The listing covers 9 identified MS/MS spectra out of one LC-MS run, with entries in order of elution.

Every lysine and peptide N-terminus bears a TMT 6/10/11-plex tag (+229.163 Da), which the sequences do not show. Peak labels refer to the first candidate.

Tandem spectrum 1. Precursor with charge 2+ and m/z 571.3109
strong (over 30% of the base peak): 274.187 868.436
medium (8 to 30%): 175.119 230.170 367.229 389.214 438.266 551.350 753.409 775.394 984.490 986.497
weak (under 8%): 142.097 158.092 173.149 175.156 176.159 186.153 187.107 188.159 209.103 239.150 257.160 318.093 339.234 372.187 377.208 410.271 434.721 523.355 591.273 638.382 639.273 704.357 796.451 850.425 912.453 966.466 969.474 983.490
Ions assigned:
274.187	y2
868.436	b6
230.170	intact tag
175.119	y1
367.229	b1
438.266	b2
753.409	b5
775.394	y7
389.214	y3
551.350	b3
339.234	a1
434.721	b6 2+
257.160	y2-NH3
158.092	y1-NH3
704.357	y6
638.382	b4
410.271	a2
318.093	internal SDD
377.208	b5 2+
591.273	y5
523.355	a3
850.425	b6-H2O
372.187	y3-NH3
Rank 1: HALSDDVR (almost certain, 99%)
Calculated monoisotopic mass: 1140.6090 Da
Matched intensity: 84%
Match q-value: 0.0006
Measured neutral mass: 1140.607 Da
Order not shown by the fragments: none

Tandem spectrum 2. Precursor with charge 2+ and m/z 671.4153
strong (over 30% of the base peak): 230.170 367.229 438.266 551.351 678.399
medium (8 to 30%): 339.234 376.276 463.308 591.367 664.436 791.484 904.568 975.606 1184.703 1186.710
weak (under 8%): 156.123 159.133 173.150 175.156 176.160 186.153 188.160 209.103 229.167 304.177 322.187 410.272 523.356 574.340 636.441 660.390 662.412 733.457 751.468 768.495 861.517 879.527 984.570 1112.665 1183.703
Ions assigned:
230.170	intact tag
367.229	b1
438.266	b2
551.351	b3
678.399	y4
339.234	a1
463.308	y2
791.484	y5
664.436	b4
975.606	y7
376.276	y1
904.568	y6
591.367	y3
410.272	a2
523.356	a3
636.441	a4
751.468	b5
879.527	b6
574.340	y3-NH3
733.457	b5-H2O
660.390	y4-H2O
662.412	precursor-H2O 2+
861.517	b6-H2O
Rank 1: HALISQSK (almost certain, 99%)
Calculated monoisotopic mass: 1340.8182 Da
Matched intensity: 85%
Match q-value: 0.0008
Measured neutral mass: 1340.816 Da
Order not shown by the fragments: none

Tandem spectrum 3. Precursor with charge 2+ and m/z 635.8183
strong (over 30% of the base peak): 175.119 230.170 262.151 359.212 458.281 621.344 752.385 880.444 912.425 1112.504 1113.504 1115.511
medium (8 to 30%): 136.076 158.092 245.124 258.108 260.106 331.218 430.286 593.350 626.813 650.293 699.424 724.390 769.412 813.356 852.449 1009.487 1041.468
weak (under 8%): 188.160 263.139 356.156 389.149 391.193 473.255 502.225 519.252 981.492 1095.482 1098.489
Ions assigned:
621.344	b3
262.151	y2
359.212	b1
458.281	b2
752.385	b4
230.170	intact tag
175.119	y1
912.425	y7
880.444	b5
331.218	a1
158.092	y1-NH3
813.356	y6
245.124	y2-NH3
430.286	a2
1009.487	b6
593.350	a3
650.293	y5
852.449	a5
260.106	internal MQ
136.076	imm(Y)
724.390	a4
258.108	internal QE
626.813	precursor-H2O 2+
519.252	y4
502.225	y4-NH3
263.139	internal VY
389.149	internal MQE
391.193	y3
981.492	a6
Rank 1: EVYMQESR (almost certain, 99%)
Calculated monoisotopic mass: 1269.6226 Da
Matched intensity: 80%
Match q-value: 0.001
Measured neutral mass: 1269.622 Da
Order not shown by the fragments: none

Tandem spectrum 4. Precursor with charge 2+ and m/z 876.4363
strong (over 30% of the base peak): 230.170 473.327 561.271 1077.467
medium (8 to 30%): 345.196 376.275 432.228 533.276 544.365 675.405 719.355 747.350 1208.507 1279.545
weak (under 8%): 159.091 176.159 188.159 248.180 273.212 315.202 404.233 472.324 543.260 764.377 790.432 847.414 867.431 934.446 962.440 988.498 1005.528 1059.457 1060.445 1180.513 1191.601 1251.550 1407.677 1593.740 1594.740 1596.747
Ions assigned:
473.327	y2
1077.467	b7
561.271	b3
230.170	intact tag
675.405	y4
345.196	b1
1208.507	b8
747.350	b4
1279.545	b9
544.365	y3
533.276	a3
719.355	a4
376.275	y1
432.228	b2
962.440	b6
404.233	a2
790.432	y5
1005.528	y7
867.431	precursor-H2O 2+
1191.601	y8
1059.457	b7-H2O
1251.550	a9
1180.513	a8
1060.445	b7-NH3
159.091	imm(W)
988.498	y7-NH3
543.260	b3-H2O
1407.677	y10
934.446	a6
Rank 1: DSEWQSDMAPK (almost certain, 99%)
Calculated monoisotopic mass: 1750.8602 Da
Matched intensity: 92%
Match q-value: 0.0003
Measured neutral mass: 1750.858 Da
Order not shown by the fragments: Q5-S6

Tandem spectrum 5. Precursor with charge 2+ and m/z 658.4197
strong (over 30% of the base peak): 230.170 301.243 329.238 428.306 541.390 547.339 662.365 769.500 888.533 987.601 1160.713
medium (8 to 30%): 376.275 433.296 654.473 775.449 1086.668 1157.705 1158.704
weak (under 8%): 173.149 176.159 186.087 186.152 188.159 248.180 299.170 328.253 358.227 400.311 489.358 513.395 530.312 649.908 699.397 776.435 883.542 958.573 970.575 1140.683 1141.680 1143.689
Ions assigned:
230.170	intact tag
329.238	b1
428.306	b2
547.339	y3
541.390	b3
662.365	y4
301.243	a1
987.601	y7
888.533	y6
769.500	b5
775.449	y5
376.275	y1
654.473	b4
433.296	y2
400.311	a2
649.908	precursor-NH3 2+
883.542	b6
513.395	a3
530.312	y3-NH3
970.575	y7-NH3
Rank 1: VVLIDNGK (almost certain, 99%)
Calculated monoisotopic mass: 1314.8277 Da
Matched intensity: 79%
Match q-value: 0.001
Measured neutral mass: 1314.825 Da
Order not shown by the fragments: none

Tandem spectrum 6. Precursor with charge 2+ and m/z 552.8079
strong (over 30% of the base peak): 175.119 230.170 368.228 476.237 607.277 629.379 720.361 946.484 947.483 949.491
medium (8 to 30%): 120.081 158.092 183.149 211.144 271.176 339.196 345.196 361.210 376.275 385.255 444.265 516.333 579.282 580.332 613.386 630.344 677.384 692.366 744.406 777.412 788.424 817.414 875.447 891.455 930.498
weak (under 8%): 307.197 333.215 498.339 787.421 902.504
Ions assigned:
720.361	b4
607.277	b3
476.237	b2
629.379	y5
175.119	y1
368.228	y3-NH3
230.170	intact tag
692.366	a4
385.255	y3
744.406	y6
183.149	internal LP-CO
211.144	internal LP
817.414	b5
361.210	b1
271.176	y2-NH3
579.282	a3
158.092	y1-NH3
930.498	b6
333.215	a1
498.339	y4
902.504	a6
Rank 1: MDMLPLR (almost certain, 99%)
Calculated monoisotopic mass: 1103.6034 Da
Matched intensity: 65%
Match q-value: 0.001
Measured neutral mass: 1103.601 Da
Order not shown by the fragments: none

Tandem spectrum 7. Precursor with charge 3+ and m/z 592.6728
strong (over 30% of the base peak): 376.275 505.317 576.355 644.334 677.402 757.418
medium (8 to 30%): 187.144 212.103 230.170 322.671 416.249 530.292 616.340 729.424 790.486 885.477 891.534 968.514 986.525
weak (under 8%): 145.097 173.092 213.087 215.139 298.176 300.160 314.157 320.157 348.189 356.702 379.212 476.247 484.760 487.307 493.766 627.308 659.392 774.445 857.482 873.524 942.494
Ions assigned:
644.334	b3
677.402	y4
505.317	y2
576.355	y3
757.418	b4
376.275	y1
885.477	b5
530.292	b2
230.170	intact tag
968.514	b6-H2O
729.424	a4
891.534	y6
986.525	b6
616.340	a3
790.486	y5
187.144	internal TL-CO
416.249	b1
487.307	y2-H2O
857.482	a5
215.139	internal TL
145.097	internal TA-CO
659.392	y4-H2O
873.524	y6-H2O
627.308	b3-NH3
173.092	internal TA
Rank 1: WNNLQTLTAEK (almost certain, 99%)
Calculated monoisotopic mass: 1774.9983 Da
Matched intensity: 88%
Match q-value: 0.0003
Measured neutral mass: 1774.997 Da
Order not shown by the fragments: none

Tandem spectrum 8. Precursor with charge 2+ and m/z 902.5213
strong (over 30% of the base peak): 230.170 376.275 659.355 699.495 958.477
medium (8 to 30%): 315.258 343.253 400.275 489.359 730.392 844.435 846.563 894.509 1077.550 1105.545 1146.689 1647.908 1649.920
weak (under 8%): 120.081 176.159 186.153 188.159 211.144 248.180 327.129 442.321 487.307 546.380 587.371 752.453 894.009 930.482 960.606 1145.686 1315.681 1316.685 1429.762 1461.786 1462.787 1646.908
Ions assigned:
230.170	intact tag
699.495	y4
376.275	y1
659.355	b5
958.477	b8
343.253	b1
489.359	y2
315.258	a1
1105.545	b9
1077.550	a9
844.435	b7
846.563	y5
400.275	b2
894.509	precursor-NH3 2+ isotope
730.392	b6
930.482	a8
120.081	imm(F)
487.307	b3
894.009	precursor-NH3 2+
1316.685	b11 isotope
1462.787	y12 isotope
211.144	internal PL
1315.681	b11
1145.686	y8
960.606	y6
1461.786	y12
Rank 1: IGSGDANNFPLLK (almost certain, 99%)
Calculated monoisotopic mass: 1803.0296 Da
Matched intensity: 87%
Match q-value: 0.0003
Measured neutral mass: 1803.028 Da
Order not shown by the fragments: G4-D5, P10-L11

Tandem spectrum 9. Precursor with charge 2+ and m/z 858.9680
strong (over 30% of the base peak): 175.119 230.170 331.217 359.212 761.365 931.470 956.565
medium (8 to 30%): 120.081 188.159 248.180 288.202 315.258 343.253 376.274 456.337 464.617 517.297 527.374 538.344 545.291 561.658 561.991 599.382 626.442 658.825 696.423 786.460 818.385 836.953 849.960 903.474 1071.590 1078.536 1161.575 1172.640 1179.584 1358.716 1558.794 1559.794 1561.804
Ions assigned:
230.170	intact tag
956.565	y8
359.212	b1
761.365	b4
175.119	y1
931.470	b6
331.217	a1
1179.584	b8
1078.536	b7
1358.716	y11
545.291	b2
1161.575	b8-H2O
818.385	b5
120.081	imm(F)
1172.640	y10
1071.590	y9
658.825	b9 2+
903.474	a6
517.297	a2
288.202	y2
786.460	y6
849.960	precursor-H2O 2+
538.344	y4
Rank 1: EWTDGLFTHILR (almost certain, 99%)
Calculated monoisotopic mass: 1715.9198 Da
Matched intensity: 70%
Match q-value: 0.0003
Measured neutral mass: 1715.921 Da
Order not shown by the fragments: none

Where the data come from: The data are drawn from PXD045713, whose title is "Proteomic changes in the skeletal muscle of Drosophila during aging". Sample origin: Drosophila melanogaster. Conditions of this sample: run type: fraction series; strain: w1118; material: thorax (skeletal muscle), male; mixed conditions: age 1 week and 8 weeks; fraction: 3. Digestion protease: trypsin. The measurements used Orbitrap Fusion as the mass spectrometer and HCD for fragmentation.